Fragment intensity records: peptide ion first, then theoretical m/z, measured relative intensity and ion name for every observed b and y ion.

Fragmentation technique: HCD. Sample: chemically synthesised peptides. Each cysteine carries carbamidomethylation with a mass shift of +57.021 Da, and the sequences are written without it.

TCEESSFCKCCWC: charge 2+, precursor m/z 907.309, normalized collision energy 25
• 179.048/73 <y1>
• 262.086/76 <b2>
• 365.128/100 <y2>
• 391.128/50 <b3>
• 520.171/55 <b4>
• 525.158/24 <y3>
• 607.203/14 <b5>
• 685.189/26 <y4>
• 694.235/9 <b6>
• 725.249/11 <b11 2+>
• 776.770/11 <y11 2+>
• 813.284/41 <y5>
• 818.288/44 <b12 2+>
• 973.315/72 <y6>
• 1001.334/10 <b8>
• 1120.383/48 <y7>
• 1207.415/45 <y8>
• 1289.459/11 <b10>
• 1294.447/49 <y9>
• 1423.490/13 <y10>
• 1449.490/42 <b11>
• 1552.532/15 <y11>

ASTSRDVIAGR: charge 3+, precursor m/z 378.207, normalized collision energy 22
• 152.092/1 <y3 2+>
• 159.076/12 <b2>
• 175.119/4 <y1>
• 208.634/3 <y4 2+>
• 232.140/4 <y2>
• 303.178/28 <y3>
• 309.646/1 <b6 2+>
• 359.180/3 <b7 2+>
• 393.733/6 <y7 2+>
• 416.262/13 <y4>
• 437.249/17 <y8 2+>
• 451.241/1 <b9 2+>
• 487.773/100 <y9 2+>
• 515.330/1 <y5>
• 531.289/63 <y10 2+>
• 618.284/4 <b6>
• 630.357/1 <y6>
• 717.353/11 <b7>
• 830.437/1 <b8>

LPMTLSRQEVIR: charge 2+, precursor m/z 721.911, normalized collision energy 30
• 175.119/100 <y1>
• 211.144/14 <b2>
• 288.203/6 <y2>
• 342.185/3 <b3>
• 387.271/34 <y3>
• 443.232/7 <b4>
• 528.779/5 <b9 2+>
• 551.322/5 <y9 2+>
• 578.313/17 <b10 2+>
• 634.855/4 <b11 2+>
• 644.373/18 <y5>
• 665.369/31 <y11 2+>
• 799.449/7 <b7>
• 800.474/5 <y6>
• 927.508/4 <b8>
• 1056.551/32 <b9>
• 1155.619/23 <b10>
• 1268.703/55 <b11>

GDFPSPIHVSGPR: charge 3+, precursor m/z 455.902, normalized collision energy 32
• 173.056/12 <b2>
• 175.119/5 <y1>
• 258.150/1 <y5 2+>
• 272.172/2 <y2>
• 320.124/4 <b3>
• 326.680/76 <y6 2+>
• 329.193/11 <y3>
• 383.222/12 <y7 2+>
• 416.225/55 <y4>
• 431.748/100 <y8 2+>
• 475.264/63 <y9 2+>
• 515.294/56 <y5>
• 523.791/34 <y10 2+>
• 597.325/3 <y11 2+>
• 652.353/66 <y6>
• 765.437/13 <y7>
• 862.489/32 <y8>
• 949.521/11 <y9>
• 1046.574/1 <y10>

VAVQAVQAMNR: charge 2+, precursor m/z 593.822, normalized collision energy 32
• 171.113/46 <b2>
• 175.119/8 <y1>
• 270.181/13 <b3>
• 289.162/6 <y2>
• 398.240/7 <b4>
• 420.202/11 <y3>
• 459.235/5 <y8 2+>
• 469.277/11 <b5>
• 491.239/30 <y4>
• 508.769/3 <y9 2+>
• 568.345/1 <b6>
• 619.298/51 <y5>
• 718.366/59 <y6>
• 789.404/100 <y7>
• 917.462/66 <y8>
• 1016.531/21 <y9>
• 1087.568/8 <y10>

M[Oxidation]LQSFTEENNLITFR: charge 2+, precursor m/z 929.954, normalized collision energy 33
• 175.119/44 <y1>
• 261.127/56 <b2>
• 322.187/23 <y2>
• 389.185/67 <b3>
• 423.235/82 <y3>
• 476.217/8 <b4>
• 536.319/36 <y4>
• 649.403/16 <y5>
• 763.446/14 <y6>
• 877.489/47 <y7>
• 1006.532/44 <y8>
• 1135.574/49 <y9>
• 1236.622/100 <y10>
• 1383.690/55 <y11>
• 1470.722/87 <y12>
• 1598.781/24 <y13>

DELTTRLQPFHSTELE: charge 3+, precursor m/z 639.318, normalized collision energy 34
• 148.060/99 <y1>
• 245.077/100 <b2>
• 261.145/24 <y2>
• 358.161/8 <b3>
• 358.167/8 <y6 2+>
• 358.682/2 <b6 2+>
• 390.187/1 <y3>
• 459.209/3 <b4>
• 479.254/3 <b8 2+>
• 527.780/1 <b9 2+>
• 560.256/1 <b5>
• 578.267/1 <y5>
• 669.844/14 <b11 2+>
• 678.849/1 <y11 2+>
• 715.326/6 <y6>
• 716.357/7 <b6>
• 729.373/6 <y12 2+>
• 763.884/5 <b13 2+>
• 779.897/17 <y13 2+>
• 828.405/27 <b14 2+>
• 836.439/16 <y14 2+>
• 884.947/4 <b15 2+>
• 957.500/18 <b8>
• 959.447/9 <y8>
• 1201.621/7 <b10>